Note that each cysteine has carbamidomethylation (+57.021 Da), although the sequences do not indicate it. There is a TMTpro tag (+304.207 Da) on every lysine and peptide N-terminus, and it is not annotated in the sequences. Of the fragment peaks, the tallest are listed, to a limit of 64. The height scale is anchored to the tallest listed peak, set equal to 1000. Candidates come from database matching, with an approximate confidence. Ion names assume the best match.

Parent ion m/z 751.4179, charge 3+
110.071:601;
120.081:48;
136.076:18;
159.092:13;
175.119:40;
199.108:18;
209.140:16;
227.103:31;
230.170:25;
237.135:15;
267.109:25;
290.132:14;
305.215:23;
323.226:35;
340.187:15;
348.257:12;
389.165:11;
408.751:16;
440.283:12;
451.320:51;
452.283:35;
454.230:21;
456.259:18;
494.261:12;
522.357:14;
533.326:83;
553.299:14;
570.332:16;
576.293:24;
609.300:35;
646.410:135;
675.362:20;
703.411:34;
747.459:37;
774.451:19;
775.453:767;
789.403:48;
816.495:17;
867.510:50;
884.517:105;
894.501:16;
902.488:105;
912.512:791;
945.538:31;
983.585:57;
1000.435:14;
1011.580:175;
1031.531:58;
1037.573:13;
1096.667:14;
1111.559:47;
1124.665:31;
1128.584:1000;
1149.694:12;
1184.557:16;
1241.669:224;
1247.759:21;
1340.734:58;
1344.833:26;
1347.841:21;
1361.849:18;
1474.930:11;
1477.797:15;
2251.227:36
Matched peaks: y1 175.119 | y4 576.293 | y5 675.362 | y6 789.403 | y7 902.488 | y8 1031.531 | y9 1128.584 | y10 1241.669 | y11 1340.734 | y12 1477.797 | b2 533.326 | b3 646.410 | b4 775.453 | b5 912.512 | b6 1011.580 | b7 1124.665 | y9-NH3 1111.559 | b5-H2O 894.501 | a4 747.459 | a5 884.517 | a6 983.585 | a7 1096.667 | int. PE-CO 199.108 | int. HV-CO 209.140 | int. PE 227.103 | int. HV 237.135 | int. EH 267.109 | int. IPE 340.187 | int. PELN 454.230 | int. PELNV 553.299 | H immonium 110.071 | cleaved tag 305.215
Hits: {"EVLEHVIPELNVQCLR": "almost certain"}
Molecular formula: C93[13C]7H167N25[15N]2O29S
Monoisotopic mass: 2251.2319 Da
Precursor error: -0.0 ppm
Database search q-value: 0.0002

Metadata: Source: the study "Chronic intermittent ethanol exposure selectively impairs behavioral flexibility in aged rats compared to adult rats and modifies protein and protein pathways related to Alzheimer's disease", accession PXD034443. The sample comes from Rattus norvegicus. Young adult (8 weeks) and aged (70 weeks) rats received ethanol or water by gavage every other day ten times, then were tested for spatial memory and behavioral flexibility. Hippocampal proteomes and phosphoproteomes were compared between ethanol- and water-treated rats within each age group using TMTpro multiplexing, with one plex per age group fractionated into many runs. The sample: material: hippocampus; time: young adult (8 weeks old at start); tmt mix: ethanol gavage and water gavage rats; fraction: 1. The peptides result from digestion with trypsin. Analysis was carried out on Q Exactive HF.